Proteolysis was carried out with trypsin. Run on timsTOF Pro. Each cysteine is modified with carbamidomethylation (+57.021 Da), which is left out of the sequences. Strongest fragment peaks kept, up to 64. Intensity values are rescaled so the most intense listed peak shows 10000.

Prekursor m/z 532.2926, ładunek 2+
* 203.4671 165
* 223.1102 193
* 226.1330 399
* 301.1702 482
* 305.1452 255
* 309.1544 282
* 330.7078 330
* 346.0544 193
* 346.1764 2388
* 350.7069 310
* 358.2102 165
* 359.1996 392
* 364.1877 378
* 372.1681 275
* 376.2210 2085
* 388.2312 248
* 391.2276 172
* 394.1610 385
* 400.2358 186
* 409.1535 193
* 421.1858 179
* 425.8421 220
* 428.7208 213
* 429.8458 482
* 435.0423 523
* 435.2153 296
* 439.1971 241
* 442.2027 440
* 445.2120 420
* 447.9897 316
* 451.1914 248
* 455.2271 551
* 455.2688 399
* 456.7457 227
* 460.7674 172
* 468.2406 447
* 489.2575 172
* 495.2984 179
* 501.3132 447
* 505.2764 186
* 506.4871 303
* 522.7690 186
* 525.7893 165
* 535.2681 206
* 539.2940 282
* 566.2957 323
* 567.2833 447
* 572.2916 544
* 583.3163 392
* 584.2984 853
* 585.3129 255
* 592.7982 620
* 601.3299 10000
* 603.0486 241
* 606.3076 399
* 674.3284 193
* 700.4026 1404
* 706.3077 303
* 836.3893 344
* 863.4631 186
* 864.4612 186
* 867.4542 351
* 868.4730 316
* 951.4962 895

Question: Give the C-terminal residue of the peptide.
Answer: Lysine [K].

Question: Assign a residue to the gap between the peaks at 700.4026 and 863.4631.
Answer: Taking the difference yields 163.0605, in agreement with tyrosine (Y), residue mass 163.0633.

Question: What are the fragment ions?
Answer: 301.1702 -> y5^2, 346.1764 -> b3-H2O, 350.7069 -> y6^2, 358.2102 -> y3-H2O, 359.1996 -> y3-NH3, 364.1877 -> b3, 376.2210 -> y3, 455.2271 -> PQTQ internal, 583.3163 -> y5-H2O, 584.2984 -> y5-NH3, 601.3299 -> y5, 700.4026 -> y6, 863.4631 -> y7, 864.4612 -> y7 M+1

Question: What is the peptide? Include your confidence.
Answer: LSYVPQTQK
Reliability: near certain, 99%

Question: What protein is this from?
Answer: Synaptopodin 2 (SYNPO2, A0AC11BI01), residues 1177 to 1185 (other genes whose proteins hold it: 1).